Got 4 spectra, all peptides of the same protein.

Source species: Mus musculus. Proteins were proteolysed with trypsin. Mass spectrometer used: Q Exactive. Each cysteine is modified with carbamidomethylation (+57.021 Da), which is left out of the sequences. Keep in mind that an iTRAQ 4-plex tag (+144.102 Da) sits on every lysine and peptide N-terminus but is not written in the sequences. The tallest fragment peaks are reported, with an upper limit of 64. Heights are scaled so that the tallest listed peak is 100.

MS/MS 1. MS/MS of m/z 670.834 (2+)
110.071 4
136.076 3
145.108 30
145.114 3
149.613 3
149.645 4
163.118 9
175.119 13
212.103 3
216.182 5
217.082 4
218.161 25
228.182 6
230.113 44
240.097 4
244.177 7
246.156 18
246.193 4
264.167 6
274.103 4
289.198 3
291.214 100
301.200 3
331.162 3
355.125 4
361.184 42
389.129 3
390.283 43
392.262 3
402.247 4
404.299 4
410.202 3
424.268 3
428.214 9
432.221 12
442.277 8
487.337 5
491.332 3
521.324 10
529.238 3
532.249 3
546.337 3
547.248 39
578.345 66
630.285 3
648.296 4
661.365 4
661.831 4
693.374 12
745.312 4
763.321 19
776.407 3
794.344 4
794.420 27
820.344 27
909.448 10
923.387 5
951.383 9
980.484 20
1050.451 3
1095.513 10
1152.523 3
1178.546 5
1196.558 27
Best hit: TN[+0.9840]ADTDGMVK
ID confidence: 99%
Runners-up: none close
Fragment assignments: whole tag 145.11, internal-DT 217.08, a1 218.16, b1 246.16, internal-TDG 274.10, y1 291.21, b2 361.18, internal-DTDG 389.13, y2 390.28, b3 432.22, y3 521.32, b4-H2O 529.24, b4 547.25, y4 578.35, b5-H2O 630.29, b5 648.30, precursor-H2O^2 661.83, y5 693.37, b6-H2O 745.31, b6 763.32, y6-H2O 776.41, y6 794.42, b7 820.34, y7 909.45, a8 923.39, b8 951.38, y8 980.48, b9 1050.45, y9 1095.51

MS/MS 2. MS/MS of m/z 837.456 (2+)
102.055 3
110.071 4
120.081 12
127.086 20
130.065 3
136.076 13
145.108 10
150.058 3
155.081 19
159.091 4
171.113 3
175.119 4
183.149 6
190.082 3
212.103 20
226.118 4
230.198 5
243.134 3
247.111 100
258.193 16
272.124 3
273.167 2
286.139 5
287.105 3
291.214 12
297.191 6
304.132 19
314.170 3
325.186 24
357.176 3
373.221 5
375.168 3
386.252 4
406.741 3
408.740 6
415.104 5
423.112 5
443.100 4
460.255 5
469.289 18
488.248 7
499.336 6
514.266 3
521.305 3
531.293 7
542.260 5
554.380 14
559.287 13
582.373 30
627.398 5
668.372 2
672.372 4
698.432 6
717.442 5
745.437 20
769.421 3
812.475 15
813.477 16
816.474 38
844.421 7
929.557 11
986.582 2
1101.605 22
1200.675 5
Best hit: IPNIYAIGDVVAGPM
ID confidence: 99%
Runners-up: none close
Fragment assignments: internal-GP-CO 127.09, immonium Y 136.08, whole tag 145.11, y1 150.06, internal-GP 155.08, internal-IG 171.11, internal-PN 212.10, internal-AGP 226.12, a1 230.20, y2 247.11, b1 258.19, internal-GDV 272.12, internal-IGD 286.14, y3 304.13, internal-DVV 314.17, internal-PNI 325.19, internal-AIGD 357.18, y4 375.17, b3 469.29, internal-PNIY 488.25, a4 554.38, internal-PNIYA 559.29, b4 582.37, internal-PNIYAI 672.37, a5 717.44, b5 745.44, b6 816.47, b7 929.56, b8 986.58, b9 1101.61, b10 1200.68

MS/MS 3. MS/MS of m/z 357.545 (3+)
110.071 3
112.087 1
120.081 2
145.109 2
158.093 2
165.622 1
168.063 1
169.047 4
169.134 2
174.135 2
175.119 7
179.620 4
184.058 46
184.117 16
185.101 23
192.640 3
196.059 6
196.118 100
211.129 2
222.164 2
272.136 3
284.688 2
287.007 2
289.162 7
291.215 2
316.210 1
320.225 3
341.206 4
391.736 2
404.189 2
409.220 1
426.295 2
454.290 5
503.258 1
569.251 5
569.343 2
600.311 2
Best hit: GRIPVN[+0.9840]NR
ID confidence: 98%
Runners-up: none close
Fragment assignments: immonium R-NH3 112.09, whole tag 145.11, y1-NH3 158.09, a1 174.14, y1 175.12, b2^2 179.62, y2-NH3 272.14, b4^2 284.69, y2 289.16, b2-NH3 341.21, b6^2 391.74, y3 404.19, b3-NH3 454.29, y4 503.26, y5 600.31

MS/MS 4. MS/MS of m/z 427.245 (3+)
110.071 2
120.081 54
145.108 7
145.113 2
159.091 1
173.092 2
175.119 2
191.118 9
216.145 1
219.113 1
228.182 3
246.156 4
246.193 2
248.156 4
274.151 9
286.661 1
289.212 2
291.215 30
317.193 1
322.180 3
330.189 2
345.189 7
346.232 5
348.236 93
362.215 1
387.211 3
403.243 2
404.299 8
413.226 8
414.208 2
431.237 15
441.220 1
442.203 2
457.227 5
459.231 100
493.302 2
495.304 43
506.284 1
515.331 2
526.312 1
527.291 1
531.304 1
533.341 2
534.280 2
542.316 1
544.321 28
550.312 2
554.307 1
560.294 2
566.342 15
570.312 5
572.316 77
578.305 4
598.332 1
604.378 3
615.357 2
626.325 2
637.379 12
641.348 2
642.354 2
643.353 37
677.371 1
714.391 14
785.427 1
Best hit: EANLAAAFGK
ID confidence: 99%
Runners-up: none close
Fragment assignments: immonium F 120.08, whole tag 145.11, internal-AF-CO 191.12, internal-AF 219.11, a1 246.16, y3^2 248.16, b1 274.15, y1 291.22, a2 317.19, b2 345.19, y2 348.24, a3 431.24, b3-H2O 441.22, b3-NH3 442.20, b3 459.23, y3 495.30, a4 544.32, b4-H2O 554.31, y4 566.34, b4 572.32, a5 615.36, b5-NH3 626.33, y5 637.38, b5 643.35, b6 714.39, b7 785.43

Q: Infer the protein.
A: Dihydrolipoyl dehydrogenase, mitochondrial (Dld, O08749).

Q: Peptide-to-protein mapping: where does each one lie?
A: GRIPVNNR (335-342), IPNIYAIGDVVAGPM (347-361), TNADTDGMVK (431-440), EANLAAAFGK (496-505).

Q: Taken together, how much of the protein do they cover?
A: Coverage = 43/509 residues = 8%.